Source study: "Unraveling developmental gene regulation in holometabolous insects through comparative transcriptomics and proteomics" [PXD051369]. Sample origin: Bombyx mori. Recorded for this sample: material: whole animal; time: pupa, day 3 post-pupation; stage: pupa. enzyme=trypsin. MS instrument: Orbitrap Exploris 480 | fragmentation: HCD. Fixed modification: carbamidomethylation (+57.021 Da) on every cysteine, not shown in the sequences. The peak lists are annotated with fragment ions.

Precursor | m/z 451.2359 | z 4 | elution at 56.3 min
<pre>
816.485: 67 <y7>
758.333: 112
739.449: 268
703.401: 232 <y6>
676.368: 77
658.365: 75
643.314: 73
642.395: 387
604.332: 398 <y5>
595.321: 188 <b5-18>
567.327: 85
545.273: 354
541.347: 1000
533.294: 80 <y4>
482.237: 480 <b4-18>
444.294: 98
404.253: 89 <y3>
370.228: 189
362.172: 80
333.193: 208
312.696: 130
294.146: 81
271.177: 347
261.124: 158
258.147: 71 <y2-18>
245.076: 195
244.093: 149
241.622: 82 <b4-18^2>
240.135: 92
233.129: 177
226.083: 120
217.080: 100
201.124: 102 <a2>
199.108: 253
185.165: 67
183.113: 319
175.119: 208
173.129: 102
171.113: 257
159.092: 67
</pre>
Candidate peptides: {"EVDRLEDELVAEKEK": "90%"}
Modifications: none | Chemical formula: C76H128N20O30 | Calculated monoisotopic mass: 1800.9105 Da | Precursor mass error: +2.2 ppm | Measured neutral mass: 1800.914 Da | Order not fixed by the main ion series: E1-E8, K13-K15